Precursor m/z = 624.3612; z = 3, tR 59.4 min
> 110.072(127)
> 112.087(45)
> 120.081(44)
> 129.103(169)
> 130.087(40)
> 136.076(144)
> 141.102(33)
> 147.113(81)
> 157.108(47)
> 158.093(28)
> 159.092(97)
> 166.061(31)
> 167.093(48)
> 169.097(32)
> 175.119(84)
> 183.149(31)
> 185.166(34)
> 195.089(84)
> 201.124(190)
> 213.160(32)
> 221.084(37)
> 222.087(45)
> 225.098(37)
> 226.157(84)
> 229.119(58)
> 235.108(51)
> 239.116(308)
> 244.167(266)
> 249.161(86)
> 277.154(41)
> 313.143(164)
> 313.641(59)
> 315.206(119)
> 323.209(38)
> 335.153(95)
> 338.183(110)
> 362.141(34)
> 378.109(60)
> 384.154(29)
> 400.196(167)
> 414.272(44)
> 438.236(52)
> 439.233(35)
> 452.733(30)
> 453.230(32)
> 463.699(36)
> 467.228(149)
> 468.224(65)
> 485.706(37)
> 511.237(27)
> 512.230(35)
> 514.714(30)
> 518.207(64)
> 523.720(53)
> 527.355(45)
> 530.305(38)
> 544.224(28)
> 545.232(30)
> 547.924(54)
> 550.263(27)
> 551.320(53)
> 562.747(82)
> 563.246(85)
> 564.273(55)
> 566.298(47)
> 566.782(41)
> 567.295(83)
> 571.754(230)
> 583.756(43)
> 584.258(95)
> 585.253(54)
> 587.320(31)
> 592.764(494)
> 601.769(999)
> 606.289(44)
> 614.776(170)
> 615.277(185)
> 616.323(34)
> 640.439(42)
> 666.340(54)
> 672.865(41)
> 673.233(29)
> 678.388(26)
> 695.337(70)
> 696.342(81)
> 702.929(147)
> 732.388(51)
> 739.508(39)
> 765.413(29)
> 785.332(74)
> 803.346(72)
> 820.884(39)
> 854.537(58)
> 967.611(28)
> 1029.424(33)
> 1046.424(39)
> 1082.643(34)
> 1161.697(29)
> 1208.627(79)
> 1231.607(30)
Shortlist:
1. THVEPPKDLDVILVAPK (99%)
PTMs: none; Chemical formula: C86H143N21O25; Calculated mass: 1870.0564 Da; Mass error: +2.9 ppm; Share of listed intensity explained: 28%; Backbone bonds with an ion: 14 of 16; Protein: Ketol-acid reductoisomerase, mitochondrial (ILV5, P06168); Residues: 181-197; Taxon: Saccharomyces cerevisiae; Termini: one end was not made by the enzyme; Order not shown by the fragments: T1-H2, P6-K7
Matched peaks: imm. H at 110.07 | y(1)-H2O at 129.10 | y(1)-NH3 at 130.09 | y(1) at 147.11 | y(2)-H2O at 226.16 | b(2) at 239.12 | y(2) at 244.17 | y(3) at 315.21 | internal-PPK at 323.21 | b(3) at 338.18 | y(4) at 414.27 | internal-PPKD at 438.24 | a(4) at 439.23 | b(8) 2+ at 452.73 | b(8) 2+ isotope at 453.23 | b(4) at 467.23 | y(5) at 527.36 | internal-PPKDL at 551.32 | b(5) at 564.27 | b(10) 2+ at 566.78 | b(11) 2+ at 616.32 | y(6) at 640.44 | b(12) 2+ at 672.87 | y(13) 2+ at 702.93 | y(7) at 739.51 | y(8) at 854.54 | y(9) at 967.61 | y(10) at 1082.64

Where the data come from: The biological material was derived from Saccharomyces cerevisiae. Percoll-gradient purified mitochondria from YPGlyA-grown cells, guanidine lysis, acetone precipitation, tryptic digestion; Evosep One with Orbitrap Exploris 480, DDA positive mode; searches include phosphoadenosine (HKSTY) and phosphorylation variable modifications. Sample conditions: material: mitochondria; genotype: fmp40 deletion; method: Orbitrap Exploris 480, DDA positive mode. Cleavage enzyme: trypsin. The fragments were produced by HCD.